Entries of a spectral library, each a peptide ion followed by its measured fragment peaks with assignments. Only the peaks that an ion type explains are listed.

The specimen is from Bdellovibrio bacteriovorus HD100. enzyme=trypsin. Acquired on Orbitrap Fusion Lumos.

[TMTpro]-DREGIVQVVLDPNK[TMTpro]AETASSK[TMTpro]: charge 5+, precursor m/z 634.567
(305.214 16)[intact tag] (451.319 100)[y1] (487.783 16)[b6++] (538.352 35)[y2] (551.812 64)[b7++] (601.346 94)[b8++]
(625.384 47)[y3] (650.880 60)[b9++] (696.420 15)[y4] (707.422 19)[b10++] (707.922 19)[b10++ isotope] (764.934 89)[b11++]
(797.468 13)[y5] (812.467 3)[y10-NH3++] (820.974 8)[y10++] (844.484 6)[int PNK[TMTpro]AE] (908.502 3)[y6-H2O] (926.509 5)[y6]
(974.558 2)[b6] (997.540 3)[y7] (1102.615 4)[b7] (1528.867 3)[b11]
Confidence: almost certain